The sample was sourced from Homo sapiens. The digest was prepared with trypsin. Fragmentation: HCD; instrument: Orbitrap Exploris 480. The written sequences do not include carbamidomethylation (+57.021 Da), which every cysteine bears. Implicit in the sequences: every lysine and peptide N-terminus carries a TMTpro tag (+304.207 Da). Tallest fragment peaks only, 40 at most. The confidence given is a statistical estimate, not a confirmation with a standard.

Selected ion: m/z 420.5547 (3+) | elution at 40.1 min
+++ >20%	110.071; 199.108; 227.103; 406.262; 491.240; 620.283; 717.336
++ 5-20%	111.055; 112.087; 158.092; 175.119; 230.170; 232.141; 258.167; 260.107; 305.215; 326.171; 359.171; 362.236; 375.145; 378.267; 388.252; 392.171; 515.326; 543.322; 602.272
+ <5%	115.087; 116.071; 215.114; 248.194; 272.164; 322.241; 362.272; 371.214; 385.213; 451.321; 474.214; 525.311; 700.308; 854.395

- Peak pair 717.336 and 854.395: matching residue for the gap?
  Between the peaks lies a gap of 137.059, matching histidine (H), for which the residue mass is 137.059.

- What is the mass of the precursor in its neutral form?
  It is 1258.642 Da, since (m/z − 1.00728) × 3 gives that value.

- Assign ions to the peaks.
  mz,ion
110.071,imm(H)
112.087,imm(R-NH3)
158.092,y1-NH3
175.119,y1
199.108,internal PE-CO
215.114,y2-NH3
227.103,internal PE
232.141,y2
260.107,internal VC
272.164,b2^2+
305.215,intact tag
326.171,internal PEV
359.171,y6^2+
375.145,y3-NH3
378.267,a1
385.213,b4^2+
392.171,y3
406.262,b1
474.214,y4-NH3
491.240,y4
515.326,a2
525.311,b2-H2O
543.322,b2
602.272,y5-H2O
620.283,y5
700.308,y6-NH3
717.336,y6
854.395,y7

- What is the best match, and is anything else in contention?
  THPEVCGR (99%)

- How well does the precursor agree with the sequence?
  Computed m/z 420.5544, giving +0.8 ppm error.

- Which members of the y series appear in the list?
  y1, y2, y3, y4, y5, y6 and y7.